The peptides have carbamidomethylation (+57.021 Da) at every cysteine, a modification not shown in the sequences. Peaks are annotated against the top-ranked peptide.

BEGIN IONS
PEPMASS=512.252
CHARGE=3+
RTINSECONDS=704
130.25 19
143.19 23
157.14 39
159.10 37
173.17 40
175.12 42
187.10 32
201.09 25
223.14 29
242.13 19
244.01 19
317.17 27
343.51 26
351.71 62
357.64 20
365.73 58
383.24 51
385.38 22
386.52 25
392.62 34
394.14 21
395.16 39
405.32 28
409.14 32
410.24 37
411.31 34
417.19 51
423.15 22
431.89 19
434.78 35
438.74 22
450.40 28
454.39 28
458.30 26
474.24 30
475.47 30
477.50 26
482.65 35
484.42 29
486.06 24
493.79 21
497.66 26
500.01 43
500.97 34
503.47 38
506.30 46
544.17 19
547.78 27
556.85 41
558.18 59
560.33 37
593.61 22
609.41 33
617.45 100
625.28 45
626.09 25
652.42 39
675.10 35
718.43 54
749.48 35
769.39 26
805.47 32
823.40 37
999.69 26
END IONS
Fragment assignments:
y1+	175.12
y3+	317.17
y5+	503.47
y6+	560.33
y7+	617.45
y8+	718.43
y9+	805.47
y11+	999.69
y12++	556.85
y13++	625.28
y14++	675.10
y15+++	474.24
b2+	187.10
b4+	423.15
b8++	409.14
b15+++	454.39
y1-H2O+	157.14
b4-H2O+	405.32
a2+	159.10
precursor-H2O+++	506.30
Potential peptides:
* N(deam)AVHIGHSTGGGEAAR | secure
Theoretical neutral mass: 1533.7284 Da; Matched intensity: 36%; Cleavages seen: 12 of 15; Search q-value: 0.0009; Precursor neutral mass: 1533.734 Da

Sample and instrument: Source species: Methylorubrum extorquens PA1. Sample details: strain: PA1; material: bacterial cells. Cleaved with trypsin. How were the spectra acquired? On Orbitrap Fusion, using HCD. Fragment tolerance: 0.5 m/z.